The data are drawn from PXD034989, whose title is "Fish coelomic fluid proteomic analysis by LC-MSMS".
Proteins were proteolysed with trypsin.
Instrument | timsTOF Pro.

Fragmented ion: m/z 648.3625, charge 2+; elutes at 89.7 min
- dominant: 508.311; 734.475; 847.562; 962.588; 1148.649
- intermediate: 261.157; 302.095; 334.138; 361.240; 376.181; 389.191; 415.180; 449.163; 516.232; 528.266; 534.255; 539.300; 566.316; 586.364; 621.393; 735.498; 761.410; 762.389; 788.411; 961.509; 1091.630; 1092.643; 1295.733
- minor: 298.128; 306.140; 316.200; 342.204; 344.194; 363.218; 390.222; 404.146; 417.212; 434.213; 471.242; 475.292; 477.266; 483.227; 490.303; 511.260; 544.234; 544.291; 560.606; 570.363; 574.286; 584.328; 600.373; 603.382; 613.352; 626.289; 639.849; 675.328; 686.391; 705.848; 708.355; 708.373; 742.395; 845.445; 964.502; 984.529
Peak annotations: {"LF internal": 261.157, "GED internal": 302.095, "a3+": 306.140, "b3+": 334.138, "y3+": 361.240, "GEDI internal": 415.180, "b4+": 449.163, "EDIL internal": 471.242, "LLFT internal": 475.292, "y4-H2O+": 490.303, "y4+": 508.311, "b5-H2O+": 544.234, "y10-NH3++": 566.316, "y5-H2O+": 603.382, "y5+": 621.393, "precursor-NH3++": 639.849, "b6+": 675.328, "y6+": 734.475, "b7+": 788.411, "y7+": 847.562, "y8+": 962.588, "y9+": 1091.630, "y9+ M+1": 1092.643, "y10+": 1148.649}
Likeliest peptide: FGEDILLFTLK, very high, 99%
Chemical formula: C63H98N12O17; Theoretical neutral mass: 1294.7173 Da; Mass error: -5.3 ppm; Matched intensity: 58%; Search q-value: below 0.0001; Neutral mass: 1294.710 Da